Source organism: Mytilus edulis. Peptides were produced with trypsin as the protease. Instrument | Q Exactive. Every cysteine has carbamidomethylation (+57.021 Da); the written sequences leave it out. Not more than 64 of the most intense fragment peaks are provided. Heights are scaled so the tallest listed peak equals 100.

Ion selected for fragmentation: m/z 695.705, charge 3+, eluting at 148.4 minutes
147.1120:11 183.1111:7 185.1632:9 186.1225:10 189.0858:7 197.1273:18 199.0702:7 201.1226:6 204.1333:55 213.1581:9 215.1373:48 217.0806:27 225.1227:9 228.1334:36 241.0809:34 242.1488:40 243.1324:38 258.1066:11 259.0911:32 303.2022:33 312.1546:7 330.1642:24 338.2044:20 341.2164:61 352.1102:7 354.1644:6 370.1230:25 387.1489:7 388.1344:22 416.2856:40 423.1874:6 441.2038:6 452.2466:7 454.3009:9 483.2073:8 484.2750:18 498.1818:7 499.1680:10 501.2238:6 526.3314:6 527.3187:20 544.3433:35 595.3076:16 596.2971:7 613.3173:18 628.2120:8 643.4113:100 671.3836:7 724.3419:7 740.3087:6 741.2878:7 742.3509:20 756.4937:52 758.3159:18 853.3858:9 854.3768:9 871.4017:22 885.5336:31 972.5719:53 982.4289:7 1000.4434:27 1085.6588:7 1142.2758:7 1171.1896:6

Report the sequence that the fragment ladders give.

The precursor at m/z 695.705 with charge 3+ has a neutral mass of 2084.093 Da.

Start at 19.018 (water plus a proton) and follow the y series from the C-terminus:
y1 147.1120: +128.0942 = K
y2 204.1333: +57.0213 = G
y3 303.2022: +99.0689 = V
y4 416.2856: +113.0834 = L/I
y5 544.3433: +128.0577 = Q
y6 643.4113: +99.0680 = V
y7 756.4937: +113.0824 = L/I
y8 885.5336: +129.0399 = E
y9 972.5719: +87.0383 = S
y10 1085.6588: +113.0869 = L/I
What remains between the final y ion and the whole peptide (MH+)? 999.44 = a gap that this step does not resolve

The b series goes from the N-terminus, and its starting value is a proton (1.007):
b2 243.1324: +242.1251 = possibly E + L/I, or K + N
b4 484.2750: +241.1426 = possibly L/I + Q
b5 613.3173: +129.0423 = E
b7 871.4017: +258.0844 = perhaps E + E
b8 1000.4434: +129.0417 = E

Combined: [242.1251 Da][241.1426 Da]E[258.0844 Da]ELSELVQLVGK. These steps give only the mass of each gap. L = Leu or Ile.

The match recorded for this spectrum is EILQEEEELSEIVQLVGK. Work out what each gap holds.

242.1251: EI, 242.127 by calculation
241.1426: LQ, 241.143 by calculation
258.0844: EE, 258.085 by calculation
Total: 2084.089 Da calculated, 2084.093 Da from the precursor.

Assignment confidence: 0.99
Fragment annotation: y1 (147.1120), y2 (204.1333), y3 (303.2022), y4 (416.2856), y5 (544.3433), y6 (643.4113), y7 (756.4937), y8 (885.5336), y9 (972.5719), y10 (1085.6588), b2 (243.1324), b4 (484.2750), b5 (613.3173), b7 (871.4017), b8 (1000.4434), y2-H2O (186.1225), y5-NH3 (527.3187), b2-H2O (225.1227), b3-H2O (338.2044), b5-H2O (595.3076), b5-NH3 (596.2971), b6-H2O (724.3419), b7-H2O (853.3858), b7-NH3 (854.3768), b8-H2O (982.4289), a2 (215.1373), internal LS-H2O (183.1111), internal IV-CO (185.1632), internal SE-CO (189.0858), internal SE-H2O (199.0702), internal LS (201.1226), internal IV (213.1581), internal SE (217.0806), internal VQ (228.1334), internal EE-H2O (241.0809), internal LQ (242.1488), internal QE (258.1066), internal EE (259.0911), internal ELS-H2O (312.1546), internal ELS (330.1642), internal IVQ (341.2164), internal EEE-H2O (370.1230), internal QEE (387.1489), internal EEE (388.1344), internal IVQL (454.3009)